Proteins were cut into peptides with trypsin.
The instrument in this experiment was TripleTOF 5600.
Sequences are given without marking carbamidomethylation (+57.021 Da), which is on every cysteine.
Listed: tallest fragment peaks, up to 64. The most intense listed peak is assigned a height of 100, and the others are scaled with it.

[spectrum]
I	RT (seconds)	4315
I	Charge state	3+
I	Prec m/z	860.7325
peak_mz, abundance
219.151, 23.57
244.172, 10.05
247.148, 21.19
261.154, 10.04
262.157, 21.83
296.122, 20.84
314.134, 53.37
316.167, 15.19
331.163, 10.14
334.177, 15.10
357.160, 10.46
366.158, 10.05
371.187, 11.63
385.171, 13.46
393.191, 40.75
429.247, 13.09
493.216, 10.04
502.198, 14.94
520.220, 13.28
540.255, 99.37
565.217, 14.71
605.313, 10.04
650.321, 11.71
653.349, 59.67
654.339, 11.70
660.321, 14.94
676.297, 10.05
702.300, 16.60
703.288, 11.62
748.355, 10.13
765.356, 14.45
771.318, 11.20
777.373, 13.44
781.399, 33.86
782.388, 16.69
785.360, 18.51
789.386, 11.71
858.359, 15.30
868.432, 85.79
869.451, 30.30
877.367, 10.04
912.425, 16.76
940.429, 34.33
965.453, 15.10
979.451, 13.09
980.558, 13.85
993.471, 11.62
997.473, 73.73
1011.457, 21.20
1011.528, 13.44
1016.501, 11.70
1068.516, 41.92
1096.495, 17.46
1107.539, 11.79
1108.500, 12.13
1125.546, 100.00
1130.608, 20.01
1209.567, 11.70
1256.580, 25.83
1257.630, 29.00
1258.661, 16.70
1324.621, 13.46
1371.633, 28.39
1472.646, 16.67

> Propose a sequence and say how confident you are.
#1 FVSISDQYAPTDMGAESQIFMSR | 0.99

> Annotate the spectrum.
| m/z | ion |
|---|---|
| 1125.55 | y10 |
| 540.26 | y4 |
| 868.43 | y7 |
| 997.47 | y8 |
| 653.35 | y5 |
| 314.13 | internal-PTD |
| 1068.52 | y9 |
| 393.19 | y3 |
| 940.43 | b8 |
| 781.40 | y6 |
| 1256.58 | y11 |
| 219.15 | a2 |
| 247.15 | b2 |
| 296.12 | internal-PTD-18 |
| 785.36 | y14(2+) |
| 1472.65 | y13 |
| 316.17 | b3-18 |
| 334.18 | b3 |
| 502.20 | internal-PTDMG |
| 385.17 | internal-APTD |
| 1324.62 | b12 |
| 777.37 | b7 |
| 429.25 | b4-18 |
| 979.45 | y8-18 |
| 1108.50 | y10-17 |
| 1107.54 | y10-18 |
| 1209.57 | b11 |
| 993.47 | b9-18 |

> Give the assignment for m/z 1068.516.
The peak at m/z 1068.516 is y9: the last 9 residues (AESQIFMSR), charge 1+.